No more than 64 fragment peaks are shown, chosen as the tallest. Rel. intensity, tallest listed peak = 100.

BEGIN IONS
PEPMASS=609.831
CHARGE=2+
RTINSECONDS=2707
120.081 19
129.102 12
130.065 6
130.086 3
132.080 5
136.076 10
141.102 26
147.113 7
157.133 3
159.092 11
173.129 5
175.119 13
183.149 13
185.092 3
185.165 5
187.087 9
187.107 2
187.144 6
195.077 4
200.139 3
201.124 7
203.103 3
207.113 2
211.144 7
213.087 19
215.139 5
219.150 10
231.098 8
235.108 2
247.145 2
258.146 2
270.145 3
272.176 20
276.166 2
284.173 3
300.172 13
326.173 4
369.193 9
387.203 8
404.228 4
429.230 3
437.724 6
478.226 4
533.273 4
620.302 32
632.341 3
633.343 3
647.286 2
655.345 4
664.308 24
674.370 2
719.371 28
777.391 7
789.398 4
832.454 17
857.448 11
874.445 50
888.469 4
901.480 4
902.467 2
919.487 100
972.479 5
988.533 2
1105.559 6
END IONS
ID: LWSLVSEQTR
Estimated confidence: high, 99%
Chemical formula: C54H87N15O17
Explained intensity: 46%
Cleavages seen: 9 of 9
Precursor neutral mass: 1217.647 Da
Identified fragments:
imm(W)	159.092
internal SL-CO	173.129
y1	175.119
internal VS	187.107
internal SL	201.124
a2	272.176
y2	276.166
b2	300.172
b3-H2O	369.193
b3	387.203
y3	404.228
y4	533.273
y5	620.302
y6	719.371
y7	832.454
y8-H2O	901.480
y8-NH3	902.467
y8	919.487
y9	1105.559

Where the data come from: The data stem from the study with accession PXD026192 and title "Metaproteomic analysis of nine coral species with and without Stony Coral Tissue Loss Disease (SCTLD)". Conditions of this sample: organism: Colpophyllia natans; material: coral nubbin (tissue with skeleton). The proteins underwent trypsin digestion. Source instrument: Orbitrap Fusion Lumos.